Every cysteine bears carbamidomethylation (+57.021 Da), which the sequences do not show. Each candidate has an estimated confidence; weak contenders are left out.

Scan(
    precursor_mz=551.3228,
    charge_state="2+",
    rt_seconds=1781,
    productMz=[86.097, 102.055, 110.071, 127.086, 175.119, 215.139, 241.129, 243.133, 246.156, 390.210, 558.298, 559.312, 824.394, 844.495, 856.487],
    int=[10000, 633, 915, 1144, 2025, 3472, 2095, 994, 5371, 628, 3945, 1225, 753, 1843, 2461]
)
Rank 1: TRATILAEAR
Posterior probability: 90%
Error: +0.8 ppm | Bonds covered: 3 of 9 | Neutral mass: 1100.631 Da | Order not shown by the fragments: T1-R2, A3-E8
Fragment ions: immonium L/I (86.097), y2 (246.156), internal TI (215.139), b8 (856.487), b2-NH3 (241.129), y1 (175.119), y8 (844.495), immonium E (102.055)

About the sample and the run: Sample species: Microbacterium sp. Recorded for this sample: strain: Viu2A. Protease: trypsin. The measurements were made on Q Exactive HF.